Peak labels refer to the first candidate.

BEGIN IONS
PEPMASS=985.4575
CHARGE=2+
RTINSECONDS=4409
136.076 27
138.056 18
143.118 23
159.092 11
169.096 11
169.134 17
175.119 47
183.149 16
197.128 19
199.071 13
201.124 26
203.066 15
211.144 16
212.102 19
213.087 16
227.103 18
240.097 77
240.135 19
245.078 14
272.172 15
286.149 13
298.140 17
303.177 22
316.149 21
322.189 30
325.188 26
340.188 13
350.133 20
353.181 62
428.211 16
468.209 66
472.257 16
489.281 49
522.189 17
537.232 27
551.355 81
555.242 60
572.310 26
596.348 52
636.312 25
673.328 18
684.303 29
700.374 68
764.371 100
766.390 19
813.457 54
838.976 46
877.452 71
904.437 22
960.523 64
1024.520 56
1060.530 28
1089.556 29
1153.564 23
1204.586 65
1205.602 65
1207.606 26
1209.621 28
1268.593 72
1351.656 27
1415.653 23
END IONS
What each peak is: y1 = 175.119, internal DS = 203.066, a2 = 212.102, b2 = 240.097, internal DE = 245.078, y2-NH3 = 286.149, internal LDS-H2O = 298.140, y2 = 303.177, internal LDS = 316.149, a3 = 325.188, internal DSF = 350.133, b3 = 353.181, b4 = 468.209, y4-NH3 = 472.257, y4 = 489.281, b5-H2O = 537.232, b5 = 555.242, y5-CH4SO = 572.310, y5 = 636.312, b6-H2O = 684.303, y6-CH4SO = 700.374, y6 = 764.371, y7-CH4SO = 813.457, y7 = 877.452, y8-CH4SO = 960.523, y8 = 1024.520, y9 = 1153.564, y10-CH4SO = 1204.586, y10 = 1268.593, y11-CH4SO = 1351.656, y11 = 1415.653
Call: (-17.03)-QQLDSFDEFIQM(+15.99)SVQR
Estimated confidence: high, 99%
Chemical formula: C85H128N22O30S
Calculated mass: 1968.8887 Da
Mass error: +5.9 ppm
Matched intensity: 63%
Cleavages seen: 13 of 15
Protein: DNA-directed RNA polymerase II subunit RPB2 (POLR2B, P30876)
Position in protein: 42-57
Observed mass: 1968.900 Da
Order not shown by the fragments: Q1-Q2, S13-V14

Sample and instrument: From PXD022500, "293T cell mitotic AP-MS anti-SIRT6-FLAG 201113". Species: Homo sapiens. The sample: strain: HEK293T; material: cells; treatment: paclitaxel (mitotic arrest); time: mitosis; medium: DMEM with 10% fetal bovine serum; extract: anti-FLAG immunoprecipitation, in-gel digest. For digestion, trypsin was used. Instrument = Q Exactive HF; fragmentation = HCD.